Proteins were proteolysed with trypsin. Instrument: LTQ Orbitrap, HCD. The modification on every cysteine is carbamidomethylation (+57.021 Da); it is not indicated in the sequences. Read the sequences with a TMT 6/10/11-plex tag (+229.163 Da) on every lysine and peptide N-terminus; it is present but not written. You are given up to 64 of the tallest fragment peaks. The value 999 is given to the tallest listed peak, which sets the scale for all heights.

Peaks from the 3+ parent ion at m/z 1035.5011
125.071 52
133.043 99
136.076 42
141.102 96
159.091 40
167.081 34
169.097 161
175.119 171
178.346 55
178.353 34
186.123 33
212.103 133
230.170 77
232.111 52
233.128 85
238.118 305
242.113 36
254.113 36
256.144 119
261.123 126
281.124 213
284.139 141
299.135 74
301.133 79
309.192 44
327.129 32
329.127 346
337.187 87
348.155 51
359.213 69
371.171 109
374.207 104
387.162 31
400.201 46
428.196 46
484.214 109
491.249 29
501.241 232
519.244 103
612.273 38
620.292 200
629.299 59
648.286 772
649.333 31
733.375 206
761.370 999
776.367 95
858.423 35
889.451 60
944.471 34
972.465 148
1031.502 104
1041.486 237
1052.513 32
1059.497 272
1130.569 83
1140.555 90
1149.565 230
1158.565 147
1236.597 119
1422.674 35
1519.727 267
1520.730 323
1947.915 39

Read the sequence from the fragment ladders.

With a charge of 3+, the precursor at m/z 1035.5011 amounts to 3103.481 Da as a neutral molecule.

y ladder as read from the C-terminus, with water plus a proton (19.018) as the base:
y1 175.119: +156.101 = R
y 501.241: +326.122 = maybe Y + Y
y 629.299: +128.058 = Q
y 776.367: +147.068 = F
y 889.451: +113.084 = L/I
y 1052.513: +163.062 = Y
y 1149.565: +97.052 = P
y 1236.597: +87.032 = S
y 1422.674: +186.077 = W
y 1519.727: +97.053 = P
The whole peptide (MH+) lies 1584.76 above the last y ion, matching a stretch of undetermined residues

b ladder, read from the N-terminal end, beginning with a proton (1.007):
b1 359.213: +358.206 = E with the terminal +229.16
b2 519.244: +160.031 = C(+57.02)
b3 648.286: +129.042 = E
b4 761.370: +113.084 = L/I
b5 858.423: +97.053 = P
b6 972.465: +114.042 = N
b7 1059.497: +87.032 = S
b8 1158.565: +99.068 = V

Given the precursor mass, the b ion at 1158.565 and the y ion at 1519.727 break bonds that are 427.20 apart: a stretch of undetermined residues

So far the sequence reads ECELPNSV{427.20}PWSPYLFQ{326.122}R, with masses in place of the unread parts. Any L could be I.

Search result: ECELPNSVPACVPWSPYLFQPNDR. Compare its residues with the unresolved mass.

PAC(cam)V weighs 427.189, for the gap of 427.20.
PND weighs 326.123, for the gap of 326.122.
The peptide's calculated mass is 3103.473 Da.

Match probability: 0.99
Annotated peaks:
imm C(cam) 133.043
imm Y 136.076
int. PA-CO 141.102
imm W 159.091
int. PA 169.097
y1+ 175.119
int. PN 212.103
tag ion 230.170
int. PY-CO 233.128
int. PW-CO 256.144
int. PY 261.123
int. PNS-H2O 281.124
int. PW 284.139
int. PNS 299.135
int. PND 327.129
int. PAC 329.127
int. SPY 348.155
b1+ 359.213
int. PWS 371.171
int. PYL 374.207
y3-NH3+ 387.162
int. VPAC 428.196
y4-NH3+ 484.214
a2+ 491.249
y4+ 501.241
b2+ 519.244
y5-NH3+ 612.273
a3+ 620.292
y5+ 629.299
b3+ 648.286
int. PYLFQ 649.333
a4+ 733.375
b4+ 761.370
y6+ 776.367
b5+ 858.423
y7+ 889.451
a6+ 944.471
b6+ 972.465
a7+ 1031.502
b7-H2O+ 1041.486
y8+ 1052.513
b7+ 1059.497
a8+ 1130.569
b8-H2O+ 1140.555
y9+ 1149.565
b8+ 1158.565
y10+ 1236.597
y11+ 1422.674
y12+ 1519.727
y12+ 13C 1520.730